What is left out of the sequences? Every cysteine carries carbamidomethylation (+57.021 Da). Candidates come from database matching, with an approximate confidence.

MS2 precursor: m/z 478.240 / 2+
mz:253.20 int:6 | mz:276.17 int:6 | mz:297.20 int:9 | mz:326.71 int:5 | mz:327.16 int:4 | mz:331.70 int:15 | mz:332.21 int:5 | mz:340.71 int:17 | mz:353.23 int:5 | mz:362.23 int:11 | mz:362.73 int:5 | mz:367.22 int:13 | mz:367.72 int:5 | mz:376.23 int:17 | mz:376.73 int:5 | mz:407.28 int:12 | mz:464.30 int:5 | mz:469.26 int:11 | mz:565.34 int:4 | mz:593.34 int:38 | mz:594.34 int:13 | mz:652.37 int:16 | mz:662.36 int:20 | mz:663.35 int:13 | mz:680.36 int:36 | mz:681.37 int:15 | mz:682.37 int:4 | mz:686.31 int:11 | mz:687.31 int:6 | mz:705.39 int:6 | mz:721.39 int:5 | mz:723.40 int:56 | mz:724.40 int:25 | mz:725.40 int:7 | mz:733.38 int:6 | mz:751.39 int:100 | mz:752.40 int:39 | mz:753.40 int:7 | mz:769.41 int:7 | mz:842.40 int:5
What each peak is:
- 276.17: y2
- 686.31: y6
- 842.40: y7
- 407.28: b3
- 464.30: b4
- 593.34: b5
- 297.20: b5 2+
- 680.36: b6
- 340.71: b6 2+
- 751.39: b7
- 376.23: b7 2+
- 253.20: b2-NH3
- 662.36: b6-H2O
- 733.38: b7-H2O
- 565.34: a5
- 652.37: a6
- 723.40: a7
- 469.26: p-H2O 2+
- 594.34: b5 isotope
- 681.37: b6 isotope
- 687.31: y6 isotope
- 752.40: b7 isotope
Candidate: IRHGESAW - 0.99
Modifications: none | Chemical formula: C42H62N14O12 | Matched intensity: 75% | Backbone bonds with an ion: 7 of 7 | Protein's organism: Homo sapiens | Observed mass: 954.465 Da | Stretches of unproven order: none

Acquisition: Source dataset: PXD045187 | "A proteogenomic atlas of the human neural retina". The sample originates from Homo sapiens. The proteins were cleaved with chymotrypsin. Spectra from timsTOF Pro 2. MS2 resolution: low (0.5 m/z tolerance).